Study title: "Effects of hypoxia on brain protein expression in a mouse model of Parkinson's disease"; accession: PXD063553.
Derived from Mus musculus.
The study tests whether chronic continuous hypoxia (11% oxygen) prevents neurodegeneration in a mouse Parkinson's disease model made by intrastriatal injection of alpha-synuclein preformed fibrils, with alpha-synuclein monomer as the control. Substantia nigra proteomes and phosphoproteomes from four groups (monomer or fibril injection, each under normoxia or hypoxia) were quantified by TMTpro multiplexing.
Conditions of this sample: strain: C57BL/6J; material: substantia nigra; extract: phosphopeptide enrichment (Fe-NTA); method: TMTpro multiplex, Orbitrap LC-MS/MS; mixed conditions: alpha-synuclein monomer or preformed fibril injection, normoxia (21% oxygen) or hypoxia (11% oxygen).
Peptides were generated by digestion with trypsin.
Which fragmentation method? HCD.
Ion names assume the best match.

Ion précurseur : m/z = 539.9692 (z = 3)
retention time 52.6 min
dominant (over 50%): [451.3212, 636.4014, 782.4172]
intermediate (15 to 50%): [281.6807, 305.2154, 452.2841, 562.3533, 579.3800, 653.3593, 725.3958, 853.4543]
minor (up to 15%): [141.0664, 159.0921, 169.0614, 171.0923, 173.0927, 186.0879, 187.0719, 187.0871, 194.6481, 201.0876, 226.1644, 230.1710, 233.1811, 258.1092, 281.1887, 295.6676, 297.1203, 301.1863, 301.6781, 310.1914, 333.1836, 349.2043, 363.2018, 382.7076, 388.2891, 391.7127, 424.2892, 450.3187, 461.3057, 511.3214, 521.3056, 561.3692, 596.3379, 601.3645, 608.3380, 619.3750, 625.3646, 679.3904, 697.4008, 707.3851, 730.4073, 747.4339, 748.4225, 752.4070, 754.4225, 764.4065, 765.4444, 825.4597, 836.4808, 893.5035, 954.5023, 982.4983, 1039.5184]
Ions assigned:
451.3212,y1
226.1644,y1++
579.3800,y2
636.4014,y3
765.4444,y4
836.4808,y5
893.5035,y6
452.2841,b1
725.3958,b3
782.4172,b4
853.4543,b5
982.4983,b6
1039.5184,b7
561.3692,y2-H2O
562.3533,y2-NH3
281.6807,y2-NH3++
619.3750,y3-NH3
310.1914,y3-NH3++
747.4339,y4-H2O
748.4225,y4-NH3
521.3056,b2-H2O
707.3851,b3-H2O
764.4065,b4-H2O
424.2892,a1
511.3214,a2
697.4008,a3
754.4225,a4
825.4597,a5
954.5023,a6
169.0614,int EG-H2O
173.0927,int AE-CO
186.0879,int GQ
187.0719,int EG
201.0876,int AE
258.1092,int GAE
159.0921,imm(W)
305.2154,intact tag
ID: [TMTpro]-FSWGAEGQK[TMTpro] (firm, 99%)
Modifications: a TMTpro tag on the N-terminus and a TMTpro tag on K9 | Elemental formula: C62[13C]14H114N14[15N]4O20 | Share of listed intensity explained: 79% | Cleavages seen: 7 of 8 | Neutral mass: 1616.886 Da | Order not fixed by the main ion series: S2-W3